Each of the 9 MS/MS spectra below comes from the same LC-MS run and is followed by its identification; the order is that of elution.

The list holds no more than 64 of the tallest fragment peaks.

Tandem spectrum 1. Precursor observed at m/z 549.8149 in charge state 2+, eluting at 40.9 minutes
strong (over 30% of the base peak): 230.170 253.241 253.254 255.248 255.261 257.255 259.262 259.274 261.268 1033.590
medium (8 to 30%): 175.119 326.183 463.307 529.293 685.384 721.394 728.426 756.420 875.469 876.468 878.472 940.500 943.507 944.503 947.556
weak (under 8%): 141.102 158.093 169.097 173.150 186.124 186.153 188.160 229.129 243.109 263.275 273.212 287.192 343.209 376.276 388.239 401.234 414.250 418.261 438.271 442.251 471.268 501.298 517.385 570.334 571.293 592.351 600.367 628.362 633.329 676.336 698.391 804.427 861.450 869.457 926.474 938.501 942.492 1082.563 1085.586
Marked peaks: 158.093 -> y1-NH3, 175.119 -> y1, 229.129 -> y2-NH3, 230.170 -> whole tag, 287.192 -> b1, 326.183 -> y3-NH3, 343.209 -> y3, 401.234 -> b2, 414.250 -> y4, 471.268 -> y5, 501.298 -> a3, 529.293 -> b3, 570.334 -> y6, 600.367 -> a4, 628.362 -> b4, 685.384 -> b5, 698.391 -> y7, 728.426 -> a6, 756.420 -> b6
Best hit: [+229.1629]-GNQVGAPAR, probability 90%
Formula: C43[13C]4H80N15[15N]O14
Precursor mass error: +0.7 ppm
Intensity explained: 21%
Order not fixed by the main ion series: P7-A8

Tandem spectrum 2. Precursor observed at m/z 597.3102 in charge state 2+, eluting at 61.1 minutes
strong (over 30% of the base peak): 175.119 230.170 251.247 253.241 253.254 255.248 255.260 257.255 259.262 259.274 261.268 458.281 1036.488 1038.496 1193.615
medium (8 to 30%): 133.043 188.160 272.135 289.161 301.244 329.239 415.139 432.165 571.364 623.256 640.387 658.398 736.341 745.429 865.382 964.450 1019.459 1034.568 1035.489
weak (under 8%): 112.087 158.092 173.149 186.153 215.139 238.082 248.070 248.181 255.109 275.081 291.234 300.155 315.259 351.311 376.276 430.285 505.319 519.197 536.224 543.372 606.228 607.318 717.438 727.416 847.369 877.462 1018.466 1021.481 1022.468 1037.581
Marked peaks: 112.087 -> R-NH3 immonium, 133.043 -> C(cam) immonium, 158.092 -> y1-NH3, 175.119 -> y1, 230.170 -> whole tag, 272.135 -> y2-NH3, 289.161 -> y2, 301.244 -> a1, 329.239 -> b1, 430.285 -> a2, 432.165 -> y3-NH3, 458.281 -> b2, 519.197 -> y4-NH3, 536.224 -> y4, 543.372 -> a3, 571.364 -> b3, 606.228 -> y5-NH3, 623.256 -> y5, 640.387 -> b4-H2O, 658.398 -> b4, 717.438 -> a5, 727.416 -> b5-H2O, 736.341 -> y6, 745.429 -> b5, 847.369 -> y7-H2O, 865.382 -> y7, 1193.615 -> p
Best hit: [+229.1629]-VEISSC[+57.0215]NR, probability 99%
Formula: C45[13C]4H85N14[15N]O17S
Precursor mass error: -1.2 ppm
Intensity explained: 34%
Order not fixed by the main ion series: none

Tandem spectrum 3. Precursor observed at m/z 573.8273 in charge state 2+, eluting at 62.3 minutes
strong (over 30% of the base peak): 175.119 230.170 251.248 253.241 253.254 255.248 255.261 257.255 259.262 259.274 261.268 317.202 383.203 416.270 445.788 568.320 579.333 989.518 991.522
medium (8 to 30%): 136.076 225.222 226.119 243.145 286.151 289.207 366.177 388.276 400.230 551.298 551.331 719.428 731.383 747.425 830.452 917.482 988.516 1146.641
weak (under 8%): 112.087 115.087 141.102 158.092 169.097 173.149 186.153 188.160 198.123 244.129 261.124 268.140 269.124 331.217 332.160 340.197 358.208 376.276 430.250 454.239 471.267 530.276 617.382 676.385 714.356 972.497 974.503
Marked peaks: 112.087 -> R-NH3 immonium, 136.076 -> Y immonium, 158.092 -> y1-NH3, 175.119 -> y1, 230.170 -> whole tag, 286.151 -> y2-NH3, 289.207 -> a1, 317.202 -> b1, 332.160 -> internal YPA, 383.203 -> y3-NH3, 388.276 -> a2, 400.230 -> y3, 416.270 -> b2, 454.239 -> y4-NH3, 471.267 -> y4, 551.298 -> y5-NH3, 568.320 -> y5, 579.333 -> b3, 676.385 -> b4, 714.356 -> y6-NH3, 719.428 -> a5, 731.383 -> y6, 747.425 -> b5, 830.452 -> y7, 1146.641 -> p
Best hit: [+229.1629]-SVYPAPQR, probability 99%
Formula: C49[13C]4H84N13[15N]O14
Precursor mass error: +0.4 ppm
Intensity explained: 38%
Order not fixed by the main ion series: P6-Q7

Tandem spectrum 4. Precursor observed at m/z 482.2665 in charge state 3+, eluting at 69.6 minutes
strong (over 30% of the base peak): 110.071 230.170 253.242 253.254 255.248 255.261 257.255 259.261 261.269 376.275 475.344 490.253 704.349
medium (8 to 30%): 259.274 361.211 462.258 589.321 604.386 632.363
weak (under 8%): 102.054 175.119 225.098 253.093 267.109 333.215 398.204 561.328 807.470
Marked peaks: 102.054 -> E immonium, 110.071 -> H immonium, 225.098 -> internal DH-CO, 230.170 -> whole tag, 253.093 -> internal DH, 267.109 -> internal HE, 333.215 -> a1, 361.211 -> b1, 376.275 -> y1, 462.258 -> a2, 475.344 -> y2, 490.253 -> b2, 561.328 -> a3, 589.321 -> b3, 604.386 -> y3, 704.349 -> b4
Best hit: [+229.1629]-MEVDHEVK[+229.1629], probability 99%
Formula: C57[13C]8H107N13[15N]2O19S
Precursor mass error: -1.4 ppm
Intensity explained: 57%
Order not fixed by the main ion series: none

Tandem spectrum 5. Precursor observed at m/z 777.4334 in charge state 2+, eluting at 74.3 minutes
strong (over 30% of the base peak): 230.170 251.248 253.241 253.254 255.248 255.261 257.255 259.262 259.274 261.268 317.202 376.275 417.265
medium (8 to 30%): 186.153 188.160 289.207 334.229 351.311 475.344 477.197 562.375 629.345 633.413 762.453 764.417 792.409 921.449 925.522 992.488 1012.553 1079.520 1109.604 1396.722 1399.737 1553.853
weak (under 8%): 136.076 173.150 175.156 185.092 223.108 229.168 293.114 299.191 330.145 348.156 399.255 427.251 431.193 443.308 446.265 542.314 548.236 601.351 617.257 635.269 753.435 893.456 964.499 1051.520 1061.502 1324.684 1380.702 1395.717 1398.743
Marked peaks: 136.076 -> Y immonium, 230.170 -> whole tag, 289.207 -> a1, 317.202 -> b1, 330.145 -> internal PSY-H2O, 348.156 -> internal PSY, 376.275 -> y1, 417.265 -> a2, 427.251 -> b2-H2O, 475.344 -> y2, 477.197 -> internal PSYE, 542.314 -> b3, 548.236 -> internal PSYEA, 562.375 -> y3, 601.351 -> a4, 629.345 -> b4, 633.413 -> y4, 635.269 -> internal PSYEAS, 762.453 -> y5, 764.417 -> a5, 792.409 -> b5, 893.456 -> a6, 921.449 -> b6, 925.522 -> y6, 964.499 -> a7, 992.488 -> b7, 1012.553 -> y7, 1051.520 -> a8, 1061.502 -> b8-H2O, 1079.520 -> b8, 1109.604 -> y8, 1553.853 -> p
Best hit: [+229.1629]-SQPSYEASVK[+229.1629], probability 99%
Formula: C63[13C]8H114N14[15N]2O22
Precursor mass error: +1.3 ppm
Intensity explained: 36%
Order not fixed by the main ion series: none

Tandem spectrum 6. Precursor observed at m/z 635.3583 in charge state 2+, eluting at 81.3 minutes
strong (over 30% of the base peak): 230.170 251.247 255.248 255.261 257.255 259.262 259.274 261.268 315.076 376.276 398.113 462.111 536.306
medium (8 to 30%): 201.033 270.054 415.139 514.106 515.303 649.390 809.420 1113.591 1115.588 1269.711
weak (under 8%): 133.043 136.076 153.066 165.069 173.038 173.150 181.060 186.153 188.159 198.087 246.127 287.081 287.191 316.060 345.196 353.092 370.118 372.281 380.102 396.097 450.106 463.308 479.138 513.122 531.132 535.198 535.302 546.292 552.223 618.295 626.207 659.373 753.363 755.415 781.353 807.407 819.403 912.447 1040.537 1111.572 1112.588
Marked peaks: 136.076 -> Y immonium, 230.170 -> whole tag, 287.191 -> b1, 372.281 -> a2, 376.276 -> y1, 463.308 -> y2, 515.303 -> b3, 755.415 -> y4, 807.407 -> b5, 1269.711 -> p
Best hit: [+229.1629]-GIDYESK[+229.1629], probability 90%
Formula: C51[13C]8H94N10[15N]2O18
Precursor mass error: +0.2 ppm
Intensity explained: 15%
Order not fixed by the main ion series: I2-D3, Y4-E5

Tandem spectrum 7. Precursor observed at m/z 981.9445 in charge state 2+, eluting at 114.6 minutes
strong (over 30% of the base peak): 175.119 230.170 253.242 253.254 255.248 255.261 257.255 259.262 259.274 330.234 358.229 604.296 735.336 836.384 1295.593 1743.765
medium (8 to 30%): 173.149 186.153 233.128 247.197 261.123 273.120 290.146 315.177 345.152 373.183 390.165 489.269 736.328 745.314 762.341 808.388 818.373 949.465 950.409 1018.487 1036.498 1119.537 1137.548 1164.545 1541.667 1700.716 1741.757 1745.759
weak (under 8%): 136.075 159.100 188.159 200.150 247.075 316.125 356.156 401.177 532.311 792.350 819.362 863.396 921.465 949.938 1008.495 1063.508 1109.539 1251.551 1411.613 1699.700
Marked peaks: 136.075 -> Y immonium, 175.119 -> y1, 230.170 -> whole tag, 273.120 -> y2-NH3, 290.146 -> y2, 330.234 -> a1, 358.229 -> b1, 373.183 -> y3-CH4SO, 390.165 -> internal PYE, 489.269 -> b2, 604.296 -> b3, 735.336 -> b4, 762.341 -> y6-CH4SO, 808.388 -> a5, 818.373 -> b5-H2O, 819.362 -> b5-NH3, 836.384 -> b5, 949.465 -> b6, 949.938 -> p-CH4SO++, 1018.487 -> b7-H2O, 1036.498 -> b7, 1063.508 -> y9-CH4SO, 1119.537 -> b8-H2O, 1137.548 -> b8, 1164.545 -> y10-CH4SO, 1295.593 -> y11-CH4SO, 1541.667 -> y13-CH4SO
Best hit: [+229.1629]-QMDMTLSTPYEM[+15.9949]DR, probability 98%
Formula: C78[13C]4H132N19[15N]O29S3
Precursor mass error: +0.4 ppm
Intensity explained: 48%
Order not fixed by the main ion series: P9-M12

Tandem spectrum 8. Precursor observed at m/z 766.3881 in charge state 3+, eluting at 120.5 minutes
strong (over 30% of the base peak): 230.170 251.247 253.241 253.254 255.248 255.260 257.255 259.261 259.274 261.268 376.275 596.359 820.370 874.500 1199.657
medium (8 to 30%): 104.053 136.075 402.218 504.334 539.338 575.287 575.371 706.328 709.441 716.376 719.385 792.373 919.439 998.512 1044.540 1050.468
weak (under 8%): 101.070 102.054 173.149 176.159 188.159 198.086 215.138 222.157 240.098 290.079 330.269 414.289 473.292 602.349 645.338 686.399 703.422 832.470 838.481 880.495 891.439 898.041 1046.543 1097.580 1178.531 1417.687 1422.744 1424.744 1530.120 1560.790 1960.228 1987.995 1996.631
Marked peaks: 101.070 -> Q immonium, 102.054 -> E immonium, 104.053 -> M immonium, 230.170 -> whole tag, 376.275 -> y1, 504.334 -> y2, 575.287 -> b3, 575.371 -> y3, 686.399 -> y4-NH3, 703.422 -> y4, 706.328 -> b4, 792.373 -> a5, 820.370 -> b5, 832.470 -> y5, 891.439 -> a6, 919.439 -> b6, 1178.531 -> b8
Best hit: [+229.1629]-ESEMNVMQSSLEQAQK[+229.1629], probability 99%
Formula: C89[13C]8H163N23[15N]2O34S2
Precursor mass error: -0.9 ppm
Intensity explained: 23%
Order not fixed by the main ion series: E1-E3, M7-Q8, S9-L11
Apparently also in the isolation window: [+229.1629]-GDK[+229.1629]DPLDVC[+57.0215]EIGYK[+229.1629], charge 3, m/z 766.09; its peaks: 402.218 -> b2, 539.338 -> y2, 596.359 -> y3, 709.441 -> y4, 838.481 -> y5, 874.500 -> b4, 998.512 -> y6, 1097.580 -> y7, 1422.744 -> y10

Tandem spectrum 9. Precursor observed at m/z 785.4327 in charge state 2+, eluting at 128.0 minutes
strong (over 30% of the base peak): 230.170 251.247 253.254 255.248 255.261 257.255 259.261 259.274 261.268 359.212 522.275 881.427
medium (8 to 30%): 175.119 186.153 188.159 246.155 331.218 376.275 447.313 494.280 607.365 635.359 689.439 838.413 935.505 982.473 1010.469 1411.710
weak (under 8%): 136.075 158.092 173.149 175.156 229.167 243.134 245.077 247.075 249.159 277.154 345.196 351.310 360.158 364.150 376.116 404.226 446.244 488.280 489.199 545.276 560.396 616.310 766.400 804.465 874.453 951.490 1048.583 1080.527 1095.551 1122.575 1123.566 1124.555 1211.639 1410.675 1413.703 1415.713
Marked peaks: 136.075 -> Y immonium, 230.170 -> whole tag, 331.218 -> a1, 359.212 -> b1, 360.158 -> internal IMD, 376.116 -> internal MDE, 376.275 -> y1, 447.313 -> y2, 489.199 -> internal IMDE, 494.280 -> a2, 522.275 -> b2, 560.396 -> y3, 607.365 -> a3, 635.359 -> b3, 689.439 -> y4, 766.400 -> b4, 804.465 -> y5, 881.427 -> b5, 935.505 -> y6, 982.473 -> a6, 1010.469 -> b6, 1048.583 -> y7
Best hit: [+229.1629]-EYIMDEIAK[+229.1629], probability 99%
Formula: C65[13C]8H118N12[15N]2O21S
Precursor mass error: -1.1 ppm
Intensity explained: 37%
Order not fixed by the main ion series: none

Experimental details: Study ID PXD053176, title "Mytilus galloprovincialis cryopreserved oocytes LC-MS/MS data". Taxonomy: Mytilus galloprovincialis. Protein extraction, acetone precipitation, TCEP reduction, iodoacetamide alkylation, trypsin digestion, TMT10plex labelling, multiplexing and pre-fractionation into 8 fractions; LC-ESI-MS/MS on an LTQ Orbitrap Elite. Sample conditions: material: oocytes; multiplexed conditions: seawater control, DMSO 1.5 M, ethylene glycol 1.5 M, each cryoprotectant with flash freezing or monitored slow freezing; fraction: 3. Peptides were produced with trypsin as the protease. For these measurements the instrument was LTQ Orbitrap Elite.